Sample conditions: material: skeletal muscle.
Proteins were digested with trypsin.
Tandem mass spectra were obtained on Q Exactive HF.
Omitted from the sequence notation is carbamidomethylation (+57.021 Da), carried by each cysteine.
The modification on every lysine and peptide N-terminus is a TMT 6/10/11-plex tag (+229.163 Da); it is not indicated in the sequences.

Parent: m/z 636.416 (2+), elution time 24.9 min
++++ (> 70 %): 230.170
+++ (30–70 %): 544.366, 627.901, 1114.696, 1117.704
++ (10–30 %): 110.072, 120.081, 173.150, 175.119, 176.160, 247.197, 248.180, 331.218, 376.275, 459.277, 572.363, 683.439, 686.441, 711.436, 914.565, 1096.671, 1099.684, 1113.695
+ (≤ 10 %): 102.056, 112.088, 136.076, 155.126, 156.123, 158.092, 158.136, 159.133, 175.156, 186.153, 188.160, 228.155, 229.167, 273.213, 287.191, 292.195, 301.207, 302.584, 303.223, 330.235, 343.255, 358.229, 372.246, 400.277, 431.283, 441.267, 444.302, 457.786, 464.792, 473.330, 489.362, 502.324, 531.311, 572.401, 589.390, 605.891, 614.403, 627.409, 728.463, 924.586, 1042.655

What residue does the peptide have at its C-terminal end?
Lysine (K).

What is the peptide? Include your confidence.
TQIRPAK (90%)

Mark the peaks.
112.088  imm R-NH3
230.170  whole tag
303.223  a1
331.218  b1
376.275  y1
431.283  a2
441.267  b2-H2O
459.277  b2
544.366  y3
572.363  b3
627.409  prec-H2O++
627.901  prec-NH3++
683.439  y4-NH3
711.436  b4-NH3
728.463  b4
924.586  y6-NH3

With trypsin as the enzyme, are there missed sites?
There are none.

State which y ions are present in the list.
y1 and y3.

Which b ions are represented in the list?
b1, b2, b3 and b4.

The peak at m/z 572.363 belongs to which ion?
The m/z 572.363 peak is b3, meaning the first 3 residues (TQI), charge 1+.